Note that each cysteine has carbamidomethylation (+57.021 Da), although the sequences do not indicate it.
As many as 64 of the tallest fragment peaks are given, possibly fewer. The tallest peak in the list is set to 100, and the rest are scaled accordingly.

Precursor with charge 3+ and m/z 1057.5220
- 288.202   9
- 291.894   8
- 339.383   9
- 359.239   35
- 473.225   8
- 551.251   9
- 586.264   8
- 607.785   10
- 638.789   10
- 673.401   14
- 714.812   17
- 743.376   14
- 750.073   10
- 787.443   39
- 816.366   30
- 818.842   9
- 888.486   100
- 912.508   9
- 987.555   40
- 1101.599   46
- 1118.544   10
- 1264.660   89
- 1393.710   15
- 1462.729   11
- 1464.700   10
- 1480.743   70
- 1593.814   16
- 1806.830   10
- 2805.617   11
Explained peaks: {"288.202": "y2+", "359.239": "y3+", "673.401": "y6+", "787.443": "y7+", "888.486": "y8+", "987.555": "y9+", "1101.599": "y10+", "1264.660": "y11+", "1393.710": "y12+", "1480.743": "y13+", "1593.814": "y14+", "816.366": "b8+", "1462.729": "y13-H2O+"}
ID: QTAEESGITNSASSTLLSEYNVTNNSIALR (fairly confident)
Modified residues: none
Chemical formula: C131H216N38O53
Theoretical neutral mass: 3169.5375 Da
Mass error: +2.1 ppm
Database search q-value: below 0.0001

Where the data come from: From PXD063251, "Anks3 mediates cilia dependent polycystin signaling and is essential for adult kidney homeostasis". The origin of the sample is Mus musculus. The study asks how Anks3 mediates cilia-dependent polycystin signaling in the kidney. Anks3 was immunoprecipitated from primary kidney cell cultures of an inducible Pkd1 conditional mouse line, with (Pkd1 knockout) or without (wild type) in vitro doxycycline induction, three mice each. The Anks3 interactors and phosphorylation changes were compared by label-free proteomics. The protease here was trypsin. The experiment used Q Exactive Plus as its mass spectrometer.